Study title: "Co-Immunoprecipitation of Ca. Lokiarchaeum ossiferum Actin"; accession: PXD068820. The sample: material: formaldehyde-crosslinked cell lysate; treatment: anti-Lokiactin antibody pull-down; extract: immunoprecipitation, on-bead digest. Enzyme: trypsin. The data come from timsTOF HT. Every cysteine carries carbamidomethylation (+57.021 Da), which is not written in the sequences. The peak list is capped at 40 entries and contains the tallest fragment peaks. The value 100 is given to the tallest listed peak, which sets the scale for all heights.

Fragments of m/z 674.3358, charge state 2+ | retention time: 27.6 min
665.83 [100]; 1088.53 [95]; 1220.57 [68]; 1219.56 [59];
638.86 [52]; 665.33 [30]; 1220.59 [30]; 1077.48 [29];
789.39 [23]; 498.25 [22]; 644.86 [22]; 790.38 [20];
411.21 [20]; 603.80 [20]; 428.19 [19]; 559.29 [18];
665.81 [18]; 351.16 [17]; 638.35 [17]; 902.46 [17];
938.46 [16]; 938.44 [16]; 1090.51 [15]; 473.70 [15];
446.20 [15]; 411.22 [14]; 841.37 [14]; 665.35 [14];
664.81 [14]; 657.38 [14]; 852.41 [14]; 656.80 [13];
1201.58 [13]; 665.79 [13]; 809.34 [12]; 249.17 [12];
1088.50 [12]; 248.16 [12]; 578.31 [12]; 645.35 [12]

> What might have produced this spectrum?
KMGELYQSYTK
Confidence: 0.99
Not ruled out: n/a

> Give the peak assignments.
248.16 y2 | 411.22 y3 | 428.19 b4-H2O | 446.20 b4 | 498.25 y4 | 559.29 b5 | 665.33 p-H2O²⁺ | 665.83 p-NH3²⁺ | 789.39 y6 | 902.46 y7 | 1088.53 y9 | 1219.56 y10 | 1220.57 y10+i

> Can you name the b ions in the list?
b4 and b5.